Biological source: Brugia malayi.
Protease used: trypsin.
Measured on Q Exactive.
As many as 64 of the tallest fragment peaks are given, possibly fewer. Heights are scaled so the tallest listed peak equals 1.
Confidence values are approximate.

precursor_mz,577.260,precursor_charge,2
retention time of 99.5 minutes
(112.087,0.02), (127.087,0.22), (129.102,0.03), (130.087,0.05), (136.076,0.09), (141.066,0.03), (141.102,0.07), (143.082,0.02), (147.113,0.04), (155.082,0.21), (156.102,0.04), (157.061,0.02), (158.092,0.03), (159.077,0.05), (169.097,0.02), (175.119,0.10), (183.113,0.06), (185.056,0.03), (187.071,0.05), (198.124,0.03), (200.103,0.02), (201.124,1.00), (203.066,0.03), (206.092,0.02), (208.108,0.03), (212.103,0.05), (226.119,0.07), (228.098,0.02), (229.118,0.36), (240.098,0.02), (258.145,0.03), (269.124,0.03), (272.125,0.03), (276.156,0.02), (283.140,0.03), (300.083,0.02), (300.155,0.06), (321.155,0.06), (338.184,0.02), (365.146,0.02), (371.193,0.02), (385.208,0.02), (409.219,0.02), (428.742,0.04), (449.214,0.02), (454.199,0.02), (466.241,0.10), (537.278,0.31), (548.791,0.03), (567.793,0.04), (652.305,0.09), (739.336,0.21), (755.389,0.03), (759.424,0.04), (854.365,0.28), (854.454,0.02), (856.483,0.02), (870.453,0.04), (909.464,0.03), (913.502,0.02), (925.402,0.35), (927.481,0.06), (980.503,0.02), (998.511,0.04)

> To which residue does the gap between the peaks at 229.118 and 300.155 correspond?
The spacing comes out at 71.037. That corresponds to alanine (A), residue mass 71.037.

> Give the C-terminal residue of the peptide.
Arginine (R)

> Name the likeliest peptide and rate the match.
DLADSDAGAYR
Certainty: secure, 99%

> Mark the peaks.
[(201.12, "a2"), (229.12, "b2"), (925.40, "y9"), (537.28, "y5"), (854.37, "y8"), (739.34, "y7"), (466.24, "y4"), (175.12, "y1"), (652.31, "y6"), (136.08, "immonium Y"), (300.16, "b3"), (321.16, "y2-NH3"), (159.08, "internal AD-CO"), (187.07, "internal AD"), (158.09, "y1-NH3"), (203.07, "internal DS"), (185.06, "internal DS-H2O"), (409.22, "y3"), (454.20, "y9-H2O++"), (200.10, "internal AGA"), (449.21, "y4-NH3"), (338.18, "y2"), (112.09, "immonium R-NH3")]

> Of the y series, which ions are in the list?
y1, y2, y3, y4, y5, y6, y7, y8 and y9.

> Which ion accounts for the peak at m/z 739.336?
The peak at m/z 739.336 is y7: the last 7 residues (SDAGAYR), charge 1+.

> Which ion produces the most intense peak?
The peak at m/z 201.124 is the ion a2, which here means the first 2 residues (DL), charge 1+, minus CO.

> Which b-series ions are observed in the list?
b2 and b3.